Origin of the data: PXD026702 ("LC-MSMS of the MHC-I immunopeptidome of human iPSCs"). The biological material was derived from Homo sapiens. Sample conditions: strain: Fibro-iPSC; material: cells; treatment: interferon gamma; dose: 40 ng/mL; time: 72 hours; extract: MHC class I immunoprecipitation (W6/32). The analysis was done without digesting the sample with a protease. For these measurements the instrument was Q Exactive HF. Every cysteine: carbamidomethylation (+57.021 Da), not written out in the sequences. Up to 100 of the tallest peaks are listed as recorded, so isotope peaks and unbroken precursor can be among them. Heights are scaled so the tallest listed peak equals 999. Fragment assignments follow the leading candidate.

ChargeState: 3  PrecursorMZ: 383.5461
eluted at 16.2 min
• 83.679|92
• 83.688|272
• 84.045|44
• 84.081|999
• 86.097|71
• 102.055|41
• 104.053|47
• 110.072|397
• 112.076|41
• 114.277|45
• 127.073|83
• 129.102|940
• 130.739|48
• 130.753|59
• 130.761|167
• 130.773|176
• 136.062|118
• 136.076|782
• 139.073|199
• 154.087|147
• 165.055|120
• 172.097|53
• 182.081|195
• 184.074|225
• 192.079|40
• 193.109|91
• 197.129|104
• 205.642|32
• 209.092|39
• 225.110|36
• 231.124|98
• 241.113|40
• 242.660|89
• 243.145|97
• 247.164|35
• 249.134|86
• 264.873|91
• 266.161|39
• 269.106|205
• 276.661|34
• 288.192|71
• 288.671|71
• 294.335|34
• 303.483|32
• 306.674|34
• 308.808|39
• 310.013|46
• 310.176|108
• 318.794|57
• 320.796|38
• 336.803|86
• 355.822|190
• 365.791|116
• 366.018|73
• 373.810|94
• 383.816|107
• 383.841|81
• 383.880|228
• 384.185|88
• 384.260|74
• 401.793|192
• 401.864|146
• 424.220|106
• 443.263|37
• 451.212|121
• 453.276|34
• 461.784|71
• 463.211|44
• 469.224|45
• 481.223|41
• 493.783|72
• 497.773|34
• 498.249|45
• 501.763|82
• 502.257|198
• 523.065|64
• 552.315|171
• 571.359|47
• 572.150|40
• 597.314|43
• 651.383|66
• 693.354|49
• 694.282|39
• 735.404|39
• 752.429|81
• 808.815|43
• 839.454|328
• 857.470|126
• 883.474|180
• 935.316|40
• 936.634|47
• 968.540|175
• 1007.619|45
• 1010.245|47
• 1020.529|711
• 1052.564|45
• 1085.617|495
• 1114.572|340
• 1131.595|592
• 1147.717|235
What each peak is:
* 182.081 = y1 +Y
* 310.176 = y2 +K
* 424.220 = y3 +N
* 552.315 = y4 +K
* 276.661 = y4^2
* 651.383 = y5 +V
* 752.429 = y6 +T
* 883.474 = y7 +M
* 1020.529 = y8 +H
* 266.161 = b2 +KH
* 498.249 = b4 +MT
* 597.314 = b5 +V
* 839.454 = b7 +KN
* 735.404 = y6-NH3
* 501.763 = y8-H2O^2
* 502.257 = y8-NH3^2
* 249.134 = b2-NH3
* 481.223 = b4-NH3
* 241.113 = b4-NH3^2
* 443.263 = internal TVKN
* 469.224 = internal HMTV
* 84.081 = immonium K-NH3
* 104.053 = immonium M
* 110.072 = immonium H
* 136.076 = immonium Y
Top hit: KHMTVKNKY
Chance of being right: 99%
Modifications: none
Elemental formula: C51H85N15O13S
Monoisotopic mass: 1147.6172 Da
Precursor error: -0.6 ppm
Share of listed intensity explained: 36%
Backbone bonds with an ion: 8 of 8
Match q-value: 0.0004